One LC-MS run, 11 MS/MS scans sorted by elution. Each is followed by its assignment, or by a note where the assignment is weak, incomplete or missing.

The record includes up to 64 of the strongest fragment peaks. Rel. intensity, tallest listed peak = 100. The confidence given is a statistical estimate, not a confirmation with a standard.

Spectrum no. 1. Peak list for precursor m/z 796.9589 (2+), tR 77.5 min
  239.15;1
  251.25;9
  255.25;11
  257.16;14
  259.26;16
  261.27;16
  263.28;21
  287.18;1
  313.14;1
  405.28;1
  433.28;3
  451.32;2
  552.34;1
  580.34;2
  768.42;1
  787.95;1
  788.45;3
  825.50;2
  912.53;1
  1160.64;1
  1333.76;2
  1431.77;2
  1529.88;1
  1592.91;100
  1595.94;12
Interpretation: [+304.2071]-QFTSSSSIK[+304.2071] (0.90)
Explained intensity: 50% | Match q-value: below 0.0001 | Measured neutral mass: 1591.903 Da
Assigned peaks:
mz,ion
451.32,y1
825.50,y5
912.53,y6
1160.64,y8
580.34,b2
768.42,b4
405.28,a1
552.34,a2
788.45,prec-NH3(2+)
1592.91,prec

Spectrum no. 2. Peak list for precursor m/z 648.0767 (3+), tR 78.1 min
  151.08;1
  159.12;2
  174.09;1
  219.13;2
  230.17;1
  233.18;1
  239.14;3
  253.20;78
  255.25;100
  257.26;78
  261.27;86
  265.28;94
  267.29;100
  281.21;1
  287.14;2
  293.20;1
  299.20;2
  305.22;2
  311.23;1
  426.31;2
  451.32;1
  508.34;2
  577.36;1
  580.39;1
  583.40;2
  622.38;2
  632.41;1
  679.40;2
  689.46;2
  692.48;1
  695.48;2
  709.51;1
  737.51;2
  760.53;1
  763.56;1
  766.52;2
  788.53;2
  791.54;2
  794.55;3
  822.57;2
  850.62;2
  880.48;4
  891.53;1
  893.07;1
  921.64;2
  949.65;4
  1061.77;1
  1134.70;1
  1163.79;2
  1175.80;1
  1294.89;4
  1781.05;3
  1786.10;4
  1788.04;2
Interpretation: [+304.2071]-K[+304.2071]LVINSGNGK[+304.2071] (0.90)
Explained intensity: 3% | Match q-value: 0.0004 | Measured neutral mass: 1941.208 Da
Assigned peaks:
mz,ion
451.32,y1
508.34,y2
622.38,y3
679.40,y4
880.48,y6
737.51,b1
632.41,b6(2+)
580.39,b5-NH3(2+)
709.51,a1
305.22,cleaved tag

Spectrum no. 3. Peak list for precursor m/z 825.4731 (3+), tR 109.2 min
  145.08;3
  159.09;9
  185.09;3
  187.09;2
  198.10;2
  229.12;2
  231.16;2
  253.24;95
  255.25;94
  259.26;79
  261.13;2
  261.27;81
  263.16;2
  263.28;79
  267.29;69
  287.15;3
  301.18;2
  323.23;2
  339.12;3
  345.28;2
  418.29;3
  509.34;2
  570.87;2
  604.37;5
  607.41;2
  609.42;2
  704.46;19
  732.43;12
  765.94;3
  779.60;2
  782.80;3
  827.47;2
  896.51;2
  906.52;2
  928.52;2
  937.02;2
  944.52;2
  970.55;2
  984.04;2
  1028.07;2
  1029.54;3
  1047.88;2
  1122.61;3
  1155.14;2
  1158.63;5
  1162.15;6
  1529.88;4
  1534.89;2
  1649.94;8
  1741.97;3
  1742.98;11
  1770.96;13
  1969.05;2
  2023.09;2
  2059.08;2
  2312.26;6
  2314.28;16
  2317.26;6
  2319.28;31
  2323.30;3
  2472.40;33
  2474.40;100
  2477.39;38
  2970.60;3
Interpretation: [+304.2071]-LWQPDAC[+57.0215]YK[+304.2071]PVGK[+304.2071] (0.90)
Explained intensity: 20% | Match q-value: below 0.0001 | Measured neutral mass: 2473.397 Da
Assigned peaks:
mz,ion
607.41,y3
704.46,y4
765.94,y8(2+)
1742.98,y10
418.29,b1
604.37,b2
732.43,b3
944.52,b5
1770.96,b9
984.04,b11(2+)
2474.40,prec
159.09,imm W

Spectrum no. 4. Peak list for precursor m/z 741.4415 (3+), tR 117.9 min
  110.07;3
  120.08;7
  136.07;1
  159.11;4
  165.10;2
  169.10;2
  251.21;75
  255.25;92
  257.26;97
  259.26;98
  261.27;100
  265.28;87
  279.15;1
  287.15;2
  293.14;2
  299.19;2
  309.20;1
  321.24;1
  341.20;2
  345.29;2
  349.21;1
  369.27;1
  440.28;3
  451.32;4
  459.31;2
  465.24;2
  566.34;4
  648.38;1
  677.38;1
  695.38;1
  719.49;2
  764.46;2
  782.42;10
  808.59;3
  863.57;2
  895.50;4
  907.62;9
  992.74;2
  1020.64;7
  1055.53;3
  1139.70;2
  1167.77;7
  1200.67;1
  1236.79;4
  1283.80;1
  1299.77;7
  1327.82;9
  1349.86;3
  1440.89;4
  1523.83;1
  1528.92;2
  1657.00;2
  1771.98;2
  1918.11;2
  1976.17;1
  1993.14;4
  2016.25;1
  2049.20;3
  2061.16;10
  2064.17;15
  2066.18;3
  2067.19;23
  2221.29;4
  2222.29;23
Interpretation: [+304.2071]-K[+304.2071]AVLFC[+57.0215]LSEDK[+304.2071] (0.90)
Explained intensity: 10% | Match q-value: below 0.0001 | Source protein: Cofilin 1, non-muscle (Cfl1, A0A8C2MXJ7) | Measured neutral mass: 2221.303 Da
Assigned peaks:
mz,ion
451.32,y1
566.34,y2
695.38,y3
782.42,y4
895.50,y5
1055.53,y6
907.62,b3
1167.77,b5
1440.89,b7
764.46,b8(2+)
1771.98,b10
677.38,y3-H2O
2222.29,prec
120.08,imm F

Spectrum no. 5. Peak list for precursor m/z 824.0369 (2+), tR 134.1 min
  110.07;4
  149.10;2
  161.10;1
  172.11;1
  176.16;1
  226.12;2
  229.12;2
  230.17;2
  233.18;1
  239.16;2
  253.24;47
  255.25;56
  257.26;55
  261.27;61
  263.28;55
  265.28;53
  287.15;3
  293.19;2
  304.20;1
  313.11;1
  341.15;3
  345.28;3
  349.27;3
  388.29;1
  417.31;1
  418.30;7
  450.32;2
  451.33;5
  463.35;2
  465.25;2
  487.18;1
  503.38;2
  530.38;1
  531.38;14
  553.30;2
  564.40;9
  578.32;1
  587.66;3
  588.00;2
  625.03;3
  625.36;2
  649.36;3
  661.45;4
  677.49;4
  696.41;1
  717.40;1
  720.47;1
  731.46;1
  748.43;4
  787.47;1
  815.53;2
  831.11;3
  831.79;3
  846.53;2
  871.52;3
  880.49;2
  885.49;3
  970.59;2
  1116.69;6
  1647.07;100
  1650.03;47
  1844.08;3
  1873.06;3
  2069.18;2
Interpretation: [+304.2071]-IIPQDVILK[+304.2071] (0.90)
Explained intensity: 25% | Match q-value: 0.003 | Measured neutral mass: 1646.059 Da
Assigned peaks:
mz,ion
451.33,y1
564.40,y2
677.49,y3
1116.69,y7
418.30,b1
531.38,b2
871.52,b5
970.59,b6
503.38,a2
815.53,prec-NH3(2+)
1647.07,prec

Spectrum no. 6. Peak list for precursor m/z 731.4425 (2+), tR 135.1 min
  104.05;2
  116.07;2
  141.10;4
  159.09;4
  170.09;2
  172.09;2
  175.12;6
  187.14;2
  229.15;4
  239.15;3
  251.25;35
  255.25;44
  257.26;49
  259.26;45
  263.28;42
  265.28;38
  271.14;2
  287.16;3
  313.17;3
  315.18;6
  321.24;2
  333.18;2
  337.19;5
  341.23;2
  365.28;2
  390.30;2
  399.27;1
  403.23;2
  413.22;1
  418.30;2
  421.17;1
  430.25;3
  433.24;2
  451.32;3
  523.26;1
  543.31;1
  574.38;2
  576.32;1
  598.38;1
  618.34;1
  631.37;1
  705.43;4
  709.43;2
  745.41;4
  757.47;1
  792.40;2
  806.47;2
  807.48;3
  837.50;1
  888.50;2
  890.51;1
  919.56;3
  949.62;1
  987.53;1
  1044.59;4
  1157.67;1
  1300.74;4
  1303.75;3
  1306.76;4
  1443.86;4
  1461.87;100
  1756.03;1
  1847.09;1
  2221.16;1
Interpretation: [+304.2071]-LGVMTLLPASR (0.90)
Explained intensity: 28% | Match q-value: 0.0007 | Measured neutral mass: 1460.870 Da
Assigned peaks:
mz,ion
175.12,y1
430.25,y4
757.47,y7
888.50,y8
1044.59,y10
418.30,b1
574.38,b3
705.43,b4
806.47,b5
919.56,b6
315.18,y3-H2O
413.22,y4-NH3
390.30,a1
1461.87,prec
104.05,imm M

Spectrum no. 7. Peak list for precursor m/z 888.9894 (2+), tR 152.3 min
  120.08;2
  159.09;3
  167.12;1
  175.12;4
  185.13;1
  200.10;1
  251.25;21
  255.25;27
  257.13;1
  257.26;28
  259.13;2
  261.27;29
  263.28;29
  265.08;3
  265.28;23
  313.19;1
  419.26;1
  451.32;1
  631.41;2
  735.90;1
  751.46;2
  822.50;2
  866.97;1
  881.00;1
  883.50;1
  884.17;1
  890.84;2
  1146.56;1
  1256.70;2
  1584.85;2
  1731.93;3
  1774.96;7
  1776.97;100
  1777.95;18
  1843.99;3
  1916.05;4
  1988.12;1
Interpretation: [+304.2071]-NIVWIAEC[+57.0215]IAQR (0.90)
Explained intensity: 34% | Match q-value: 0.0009 | Measured neutral mass: 1775.964 Da
Assigned peaks:
mz,ion
175.12,y1
1146.56,y9
419.26,b1
631.41,b3
1584.85,b11-H2O
1776.97,prec
159.09,imm W

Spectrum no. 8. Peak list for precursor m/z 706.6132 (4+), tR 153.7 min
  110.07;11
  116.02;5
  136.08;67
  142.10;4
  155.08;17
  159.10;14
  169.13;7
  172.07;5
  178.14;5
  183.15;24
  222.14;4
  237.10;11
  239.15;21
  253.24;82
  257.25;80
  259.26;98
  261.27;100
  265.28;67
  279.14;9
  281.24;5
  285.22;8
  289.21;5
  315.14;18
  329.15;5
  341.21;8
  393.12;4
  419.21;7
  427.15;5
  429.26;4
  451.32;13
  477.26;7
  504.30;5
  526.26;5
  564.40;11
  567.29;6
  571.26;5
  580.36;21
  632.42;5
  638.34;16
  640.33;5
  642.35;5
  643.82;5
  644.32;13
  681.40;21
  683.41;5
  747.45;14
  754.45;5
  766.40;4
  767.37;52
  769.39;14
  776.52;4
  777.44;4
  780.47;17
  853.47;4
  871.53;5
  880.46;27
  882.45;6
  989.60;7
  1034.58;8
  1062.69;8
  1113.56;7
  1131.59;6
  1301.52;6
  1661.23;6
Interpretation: [+304.2071]-MMAEIYANGPISC[+57.0215]GIMVTEK[+304.2071] (0.90)
Explained intensity: 24% | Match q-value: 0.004 | Source protein: Cathepsin Z (ctsz, Q9EPP7) | Measured neutral mass: 2822.424 Da
Assigned peaks:
mz,ion
451.32,y1
580.36,y2
681.40,y3
341.21,y3(2+)
780.47,y4
567.29,b2
638.34,b3
767.37,b4
880.46,b5
882.45,y14-NH3(2+)
136.08,imm Y

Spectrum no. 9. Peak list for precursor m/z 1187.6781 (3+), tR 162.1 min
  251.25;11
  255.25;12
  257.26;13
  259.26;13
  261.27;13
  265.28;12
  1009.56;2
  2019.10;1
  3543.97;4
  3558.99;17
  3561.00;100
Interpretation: [+304.2071]-LSAIYGGTC[+57.0215]MLNK[+304.2071]PIEEIIVQNGK[+304.2071] (0.60)
Measured neutral mass: 3560.012 Da
Assigned peaks:
mz,ion
1009.56,b13(2+)
3561.00,prec

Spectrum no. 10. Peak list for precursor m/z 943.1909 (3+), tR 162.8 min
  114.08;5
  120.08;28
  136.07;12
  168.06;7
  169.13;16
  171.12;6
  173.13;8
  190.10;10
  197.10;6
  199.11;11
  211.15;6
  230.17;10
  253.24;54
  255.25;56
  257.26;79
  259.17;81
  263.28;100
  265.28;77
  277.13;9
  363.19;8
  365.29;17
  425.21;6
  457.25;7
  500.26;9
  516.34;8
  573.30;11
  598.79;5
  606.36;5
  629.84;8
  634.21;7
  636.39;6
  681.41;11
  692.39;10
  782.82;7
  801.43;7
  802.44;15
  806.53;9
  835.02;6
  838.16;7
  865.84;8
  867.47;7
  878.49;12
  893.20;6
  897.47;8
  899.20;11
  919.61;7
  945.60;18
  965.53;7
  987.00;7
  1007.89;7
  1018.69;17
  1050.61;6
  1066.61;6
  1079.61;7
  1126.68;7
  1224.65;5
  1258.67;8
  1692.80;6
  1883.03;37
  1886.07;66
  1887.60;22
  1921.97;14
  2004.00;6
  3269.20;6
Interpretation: [+304.2071]-GQFGLASIC[+57.0215]NGGGGASAVLIEK[+304.2071]L (0.60)
Measured neutral mass: 2826.551 Da
Assigned peaks:
mz,ion
806.53,y4
919.61,y5
1018.69,y6
681.41,y11(2+)
878.49,b6
965.53,b7
1224.65,y22-H2O(2+)
2004.00,b19-H2O
120.08,imm F

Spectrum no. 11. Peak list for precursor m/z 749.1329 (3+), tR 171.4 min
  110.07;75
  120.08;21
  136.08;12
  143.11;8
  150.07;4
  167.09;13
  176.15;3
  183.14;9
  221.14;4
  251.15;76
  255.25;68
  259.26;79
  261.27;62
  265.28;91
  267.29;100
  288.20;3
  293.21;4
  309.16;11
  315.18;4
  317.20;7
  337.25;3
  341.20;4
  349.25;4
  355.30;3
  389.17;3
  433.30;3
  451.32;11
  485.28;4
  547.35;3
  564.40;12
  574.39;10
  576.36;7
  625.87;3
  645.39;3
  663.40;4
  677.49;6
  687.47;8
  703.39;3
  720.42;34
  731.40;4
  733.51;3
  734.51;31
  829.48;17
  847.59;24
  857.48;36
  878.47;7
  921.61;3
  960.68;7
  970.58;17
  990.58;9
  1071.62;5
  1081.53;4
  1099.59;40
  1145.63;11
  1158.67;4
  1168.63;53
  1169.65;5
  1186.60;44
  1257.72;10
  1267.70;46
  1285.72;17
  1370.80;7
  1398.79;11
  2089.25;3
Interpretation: [+304.2071]-SALSGHLESVILGLLK[+304.2071] (0.99)
Explained intensity: 39% | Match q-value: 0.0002 | Measured neutral mass: 2244.377 Da
Assigned peaks:
mz,ion
451.32,y1
564.40,y2
677.49,y3
734.51,y4
847.59,y5
960.68,y6
576.36,b3
663.40,b4
720.42,b5
857.48,b6
970.58,b7
1099.59,b8
1285.72,b10
1398.79,b11
645.39,b4-H2O
1168.63,b9-H2O
1267.70,b10-H2O
829.48,a6
1257.72,a10
1370.80,a11
110.07,imm H

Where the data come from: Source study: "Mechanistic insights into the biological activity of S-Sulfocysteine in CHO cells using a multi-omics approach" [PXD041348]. Source organism: Cricetulus griseus. Experimental condition: run type: fraction series; strain: CHO-K1 GS; material: cells; extract: tryptic peptides, high pH reversed-phase fraction; fraction: fraction 4. The proteins underwent trypsin digestion. Spectra were acquired on timsTOF Pro.